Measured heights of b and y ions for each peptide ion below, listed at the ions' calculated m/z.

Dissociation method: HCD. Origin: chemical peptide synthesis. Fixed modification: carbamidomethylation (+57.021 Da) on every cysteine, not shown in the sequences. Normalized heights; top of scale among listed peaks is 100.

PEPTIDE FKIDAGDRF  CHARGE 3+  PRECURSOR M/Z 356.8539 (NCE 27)
166.086	4	y1
219.111	1	y3²⁺
247.622	3	y4²⁺
252.644	11	b4²⁺
276.171	11	b2
283.140	2	y5²⁺
288.163	2	b5²⁺
322.187	24	y2
374.187	1	b7²⁺
389.255	7	b3
437.214	34	y3
452.238	9	b8²⁺
461.243	24	y8²⁺
494.236	100	y4
504.282	16	b4
565.273	30	y5
575.319	1	b5
632.340	1	b6
680.300	25	y6
793.384	10	y7

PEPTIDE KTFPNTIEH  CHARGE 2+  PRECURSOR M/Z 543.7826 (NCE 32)
156.077	100	y1
230.150	9	b2
285.119	24	y2
355.677	12	y6²⁺
377.218	10	b3
398.203	9	y3
429.211	12	y7²⁺
499.251	6	y4
613.294	9	y5
689.362	8	b6
710.347	81	y6
802.446	7	b7
857.415	36	y7
931.488	13	b8
958.463	22	y8

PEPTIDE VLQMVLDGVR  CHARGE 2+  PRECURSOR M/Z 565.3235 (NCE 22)
175.119	10	y1
213.160	43	b2
274.187	2	y2
329.698	2	y6²⁺
331.209	15	y3
341.218	52	b3
446.236	27	y4
459.247	100	y8²⁺
472.259	20	b4
515.789	28	y9²⁺
559.320	58	y5
571.327	25	b5
658.388	43	y6
684.411	10	b6
789.429	83	y7
799.438	2	b7
917.487	76	y8
955.528	4	b9
1030.571	6	y9

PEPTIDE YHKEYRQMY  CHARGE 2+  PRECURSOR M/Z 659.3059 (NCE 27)
301.130	64	b2
429.224	7	b3
503.249	5	b7²⁺
509.245	4	y7²⁺
558.267	6	b4
568.769	18	b8²⁺
577.774	40	y8²⁺
597.281	4	y4
760.345	17	y5
877.432	3	b6
889.387	41	y6
1017.482	100	y7

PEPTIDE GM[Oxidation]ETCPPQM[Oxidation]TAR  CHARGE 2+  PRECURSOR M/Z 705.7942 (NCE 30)
175.119	5	y1
205.064	20	b2
334.107	9	b3
408.705	13	y7²⁺
435.154	7	b4
595.185	13	b5
719.350	10	y6
816.403	100	y7
976.434	24	y8
1077.482	9	y9

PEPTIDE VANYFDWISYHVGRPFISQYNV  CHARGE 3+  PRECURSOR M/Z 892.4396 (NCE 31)
118.086	6	y1
171.113	100	b2
232.129	28	y2
285.156	90	b3
395.193	10	y3
448.219	12	b4
595.287	3	b5
610.283	5	y5
708.873	6	y12²⁺
710.314	8	b6
833.920	7	y14²⁺
870.436	7	y7
890.462	7	y15²⁺
896.394	6	b7
967.488	13	y8
1033.518	6	b17²⁺
1041.016	12	y17²⁺
1114.550	31	y18²⁺
1123.589	11	y9
1141.063	5	b19²⁺
1180.611	70	y10
1196.081	16	y19²⁺
1222.595	5	b20²⁺
1253.103	10	y20²⁺
1279.679	38	y11
1288.621	7	y21²⁺
1396.632	5	b11
1416.738	45	y12
1579.802	13	y13
1666.834	40	y14
1779.918	8	y15
1965.997	4	y16